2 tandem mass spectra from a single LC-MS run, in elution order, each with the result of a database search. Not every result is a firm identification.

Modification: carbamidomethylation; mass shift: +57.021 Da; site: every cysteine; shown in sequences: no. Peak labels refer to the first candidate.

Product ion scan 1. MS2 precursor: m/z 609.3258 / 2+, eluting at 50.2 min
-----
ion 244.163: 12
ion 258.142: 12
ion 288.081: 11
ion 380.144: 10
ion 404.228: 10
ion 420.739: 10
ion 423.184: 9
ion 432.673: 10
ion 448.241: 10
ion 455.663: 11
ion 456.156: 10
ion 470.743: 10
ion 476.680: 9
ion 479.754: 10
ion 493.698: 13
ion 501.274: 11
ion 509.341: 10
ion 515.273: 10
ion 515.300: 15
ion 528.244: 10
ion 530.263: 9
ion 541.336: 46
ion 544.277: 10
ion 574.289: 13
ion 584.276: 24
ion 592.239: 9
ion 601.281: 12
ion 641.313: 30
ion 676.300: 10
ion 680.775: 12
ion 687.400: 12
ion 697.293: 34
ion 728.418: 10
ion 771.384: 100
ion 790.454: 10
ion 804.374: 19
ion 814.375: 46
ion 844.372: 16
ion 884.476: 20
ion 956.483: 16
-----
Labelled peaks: 244.163 is y2; 515.273 is y9-H2O²⁺; 541.336 is y5; 544.277 is b5-H2O; 771.384 is y7; 884.476 is y8; 956.483 is b9-H2O
Rank 1: LGYLDDPTVPK
Match confidence: 60%
Runners-up: LGYIDDPTVPK, 20%

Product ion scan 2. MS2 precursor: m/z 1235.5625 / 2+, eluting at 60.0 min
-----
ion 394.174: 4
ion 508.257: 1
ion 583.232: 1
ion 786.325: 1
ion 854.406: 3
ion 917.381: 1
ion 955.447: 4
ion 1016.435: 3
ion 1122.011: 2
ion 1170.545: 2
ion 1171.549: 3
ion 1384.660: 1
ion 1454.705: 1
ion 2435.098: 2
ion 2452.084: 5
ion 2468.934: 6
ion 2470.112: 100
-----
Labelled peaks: 394.174 is y3; 583.232 is b6-NH3; 786.325 is b8; 854.406 is y7; 955.447 is y8; 1016.435 is b10; 1170.545 is y10; 1454.705 is y14; 2470.112 is prec
Rank 1: EVANEGDAMVAGGVSQTPSYLSCK
Match confidence: 90%
Runners-up: none close

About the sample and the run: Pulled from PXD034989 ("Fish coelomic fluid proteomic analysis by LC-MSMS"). Peptides were produced with trypsin as the protease. The instrument in this experiment was timsTOF Pro.